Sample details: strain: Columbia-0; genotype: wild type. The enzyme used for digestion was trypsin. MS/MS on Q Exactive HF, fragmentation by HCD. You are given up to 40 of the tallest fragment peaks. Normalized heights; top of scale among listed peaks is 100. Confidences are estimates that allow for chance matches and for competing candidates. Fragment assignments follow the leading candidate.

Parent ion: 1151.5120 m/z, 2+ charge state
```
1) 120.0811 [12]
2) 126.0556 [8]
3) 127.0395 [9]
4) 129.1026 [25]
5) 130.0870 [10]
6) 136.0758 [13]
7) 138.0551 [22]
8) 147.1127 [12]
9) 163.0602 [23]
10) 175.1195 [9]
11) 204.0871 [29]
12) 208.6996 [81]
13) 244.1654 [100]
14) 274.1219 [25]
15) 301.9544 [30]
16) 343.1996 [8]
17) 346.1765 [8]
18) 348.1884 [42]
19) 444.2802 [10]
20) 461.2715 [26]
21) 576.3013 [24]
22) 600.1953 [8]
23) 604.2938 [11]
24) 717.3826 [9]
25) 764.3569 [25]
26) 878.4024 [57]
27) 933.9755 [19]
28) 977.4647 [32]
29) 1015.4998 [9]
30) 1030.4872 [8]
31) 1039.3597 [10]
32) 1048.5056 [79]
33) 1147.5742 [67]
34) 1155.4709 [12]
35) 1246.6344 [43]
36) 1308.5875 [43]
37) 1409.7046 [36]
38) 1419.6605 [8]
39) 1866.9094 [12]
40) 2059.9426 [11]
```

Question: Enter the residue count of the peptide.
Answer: Its length is 22 residues.

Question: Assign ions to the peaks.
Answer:
147.1127  y1
348.1884  y4
461.2715  y5
576.3013  y6
764.3569  y8
878.4024  y9
977.4647  y10
1048.5056  y11
1147.5742  y12
1246.6344  y13
1409.7046  y14
1155.4709  b10
129.1026  y1-18
130.0870  y1-17
1030.4872  y11-18
600.1953  b6-18
1039.3597  b9-17
120.0811  Imm-F
136.0758  Imm-Y

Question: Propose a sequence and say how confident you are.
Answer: NDGDSEFQYVVAVNGMDIGSGK
Confidence: fairly high
Alternatives: n/a

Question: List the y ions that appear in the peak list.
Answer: y1, y4, y5, y6, y8, y9, y10, y11, y12, y13 and y14.

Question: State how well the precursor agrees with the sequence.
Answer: The calculated m/z equals 1151.5182; accordingly, the error equals -5.4 ppm.